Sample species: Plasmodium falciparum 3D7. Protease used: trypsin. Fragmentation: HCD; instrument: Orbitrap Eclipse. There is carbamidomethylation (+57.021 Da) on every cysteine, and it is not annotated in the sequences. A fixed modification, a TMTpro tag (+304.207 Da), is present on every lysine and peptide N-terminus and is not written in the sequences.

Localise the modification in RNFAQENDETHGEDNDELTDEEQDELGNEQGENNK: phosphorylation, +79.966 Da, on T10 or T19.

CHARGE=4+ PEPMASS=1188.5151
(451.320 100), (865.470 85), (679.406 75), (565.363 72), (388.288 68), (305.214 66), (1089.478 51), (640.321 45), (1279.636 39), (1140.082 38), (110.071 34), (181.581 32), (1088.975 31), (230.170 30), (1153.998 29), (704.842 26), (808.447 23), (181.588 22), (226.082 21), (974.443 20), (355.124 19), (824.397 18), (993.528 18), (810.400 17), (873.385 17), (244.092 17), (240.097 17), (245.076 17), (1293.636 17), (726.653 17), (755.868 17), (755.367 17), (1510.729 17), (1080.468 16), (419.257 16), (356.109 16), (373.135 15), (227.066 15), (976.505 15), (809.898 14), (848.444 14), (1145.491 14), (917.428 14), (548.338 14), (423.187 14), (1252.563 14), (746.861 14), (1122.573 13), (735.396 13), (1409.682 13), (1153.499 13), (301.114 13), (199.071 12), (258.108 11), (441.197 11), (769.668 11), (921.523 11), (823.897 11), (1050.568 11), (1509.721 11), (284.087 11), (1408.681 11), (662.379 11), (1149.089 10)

T19 is the site: RNFAQENDETHGEDNDELT(ph)DEEQDELGNEQGENNK. For b10++ at 755.367, b14++ at 974.443 and b16++ at 1088.975, T19 gives a match and placement on T10 gives none.

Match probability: 99%
Ion assignments:
y1 451.320
y2 565.363
y3 679.406
y4 808.447
y5 865.470
y6 993.528
y7 1122.573
y9 1293.636
b5 921.523
b6 1050.568
b8 1279.636
b8++ 640.321
b9 1408.681
b9++ 704.842
b10 1509.721
b10++ 755.367
b11++ 823.897
b14++ 974.443
b16++ 1088.975
b17++ 1153.499
y2-NH3 548.338
y3-NH3 662.379
y5-NH3 848.444
y6-NH3 976.505
b10-NH3++ 746.861
b16-NH3++ 1080.468
int. EN-H2O 226.082
int. DE-H2O 227.066
int. QE-H2O 240.097
int. EN 244.092
int. DE 245.076
int. QE 258.108
int. GNE 301.114
int. EQD-H2O 355.124
int. EQD 373.135
H immonium 110.071
cleaved tag 305.214
b10++ 13C 755.868
b11++ 13C 824.397
b16++ 13C 1089.478
b17++ 13C 1153.998
b9 13C 1409.682
b10 13C 1510.729